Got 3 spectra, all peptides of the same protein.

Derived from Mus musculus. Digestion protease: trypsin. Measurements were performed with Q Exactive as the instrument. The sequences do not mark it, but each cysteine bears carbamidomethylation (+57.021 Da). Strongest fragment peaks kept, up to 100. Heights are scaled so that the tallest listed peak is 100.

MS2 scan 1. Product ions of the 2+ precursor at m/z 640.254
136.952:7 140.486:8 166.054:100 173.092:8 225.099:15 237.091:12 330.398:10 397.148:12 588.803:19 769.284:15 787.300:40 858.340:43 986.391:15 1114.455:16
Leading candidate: HSGDFGADAQGAM[+15.9949]
Certainty: confident
Annotated peaks: 166.054: y1, 858.340: b9, 787.300: b8, 1114.455: b12, 986.391: b10, 769.284: b8-H2O, 225.099: b2, 397.148: b4, 237.091: y2, 173.092: y2-CH4SO

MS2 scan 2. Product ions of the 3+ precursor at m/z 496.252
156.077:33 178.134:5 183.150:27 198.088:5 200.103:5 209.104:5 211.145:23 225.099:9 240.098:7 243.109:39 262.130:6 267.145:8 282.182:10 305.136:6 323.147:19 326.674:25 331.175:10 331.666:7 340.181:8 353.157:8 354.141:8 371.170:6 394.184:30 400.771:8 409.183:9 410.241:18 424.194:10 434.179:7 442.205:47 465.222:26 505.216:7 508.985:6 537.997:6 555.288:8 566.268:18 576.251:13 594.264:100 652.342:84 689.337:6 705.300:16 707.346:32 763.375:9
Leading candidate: GQHAAEIQPLAQSH
Certainty: confident
Annotated peaks: 594.264: b6, 652.342: y6, 442.205: y4, 243.109: y2, 156.077: y1, 707.346: b7, 394.184: b4, 183.150: int. PL-CO, 465.222: b5, 326.674: y6^2+, 211.145: int. PL, 323.147: b3, 410.241: int. QPLA, 566.268: a6, 576.251: b6-H2O, 424.194: y4-H2O, 282.182: int. PLA, 225.099: y2-H2O, 409.183: int. HAAE, 763.375: y7-NH3, 555.288: y5, 353.157: y3-H2O, 354.141: y3-NH3, 689.337: b7-H2O, 305.136: b3-H2O, 371.170: y3, 200.103: int. AQ, 209.104: int. HA

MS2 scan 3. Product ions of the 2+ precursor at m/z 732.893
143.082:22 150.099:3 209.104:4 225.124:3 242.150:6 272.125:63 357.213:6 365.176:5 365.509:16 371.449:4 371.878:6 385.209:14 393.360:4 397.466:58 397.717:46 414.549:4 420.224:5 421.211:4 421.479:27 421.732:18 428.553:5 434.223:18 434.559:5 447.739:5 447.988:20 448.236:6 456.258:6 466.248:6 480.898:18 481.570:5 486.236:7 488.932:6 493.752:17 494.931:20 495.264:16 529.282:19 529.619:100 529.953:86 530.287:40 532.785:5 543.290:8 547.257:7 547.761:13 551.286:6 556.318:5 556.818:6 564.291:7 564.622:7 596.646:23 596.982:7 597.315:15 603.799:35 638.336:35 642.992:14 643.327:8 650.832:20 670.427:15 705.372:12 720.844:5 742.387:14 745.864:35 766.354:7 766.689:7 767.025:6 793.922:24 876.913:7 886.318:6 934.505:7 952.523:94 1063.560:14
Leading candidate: AAEIQPLAQSHATK
Certainty: confident
Annotated peaks: 952.523: y9, 272.125: b3, 143.082: b2, 650.832: b13-H2O^2+, 385.209: b4, 742.387: y7, 1063.560: y10-NH3, 543.290: y5, 934.505: y9-H2O, 456.258: y4, 357.213: a4

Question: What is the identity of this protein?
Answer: Myoglobin (Mb, P04247).

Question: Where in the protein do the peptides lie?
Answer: GQHAAEIQPLAQSH (81-94), AAEIQPLAQSHATK (84-97), HSGDFGADAQGAM (120-132).

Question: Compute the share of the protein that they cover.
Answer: Coverage 19% (30/154 residues).